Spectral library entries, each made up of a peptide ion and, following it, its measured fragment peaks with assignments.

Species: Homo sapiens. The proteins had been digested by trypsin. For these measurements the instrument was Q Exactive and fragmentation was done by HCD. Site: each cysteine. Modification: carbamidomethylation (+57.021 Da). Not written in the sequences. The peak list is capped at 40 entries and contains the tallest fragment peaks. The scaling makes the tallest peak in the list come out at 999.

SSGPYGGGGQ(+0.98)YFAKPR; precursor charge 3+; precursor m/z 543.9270
120.081 280 <Imm-F>; 127.087 334 <internal-GP-CO>; 129.066 86; 129.102 375; 136.076 999 <Imm-Y>; 147.076 98 <a2+>
147.113 88; 155.082 315 <internal-GP>; 157.061 176 <b2-H2O+>; 169.061 68; 175.072 68 <b2+>; 175.119 269 <y1+>
186.087 87; 187.071 85 <internal-GQ(+0.98)>; 187.144 141; 201.123 77; 214.082 141 <b3-H2O+>; 233.128 392 <internal-PY-CO>
244.093 84 <internal-GGQ(+0.98)>; 255.145 139 <y2-NH3+>; 261.123 74 <internal-PY>; 272.172 497 <y2+>; 309.690 66 <y5++>; 340.125 79
391.224 72 <y6++>; 400.267 218 <y3+>; 471.304 597 <y4+>; 512.766 95 <y9++>; 521.201 76; 541.274 102 <y10++>
542.120 80; 569.787 250 <y11++>; 618.372 582 <y5+>; 651.321 139 <y12++>; 781.434 385 <y6+>; 843.473 122
1024.526 72 <y9+>; 1081.539 85 <y10+>; 1138.560 267 <y11+>; 1301.636 75 <y12+>
P(correct): 95%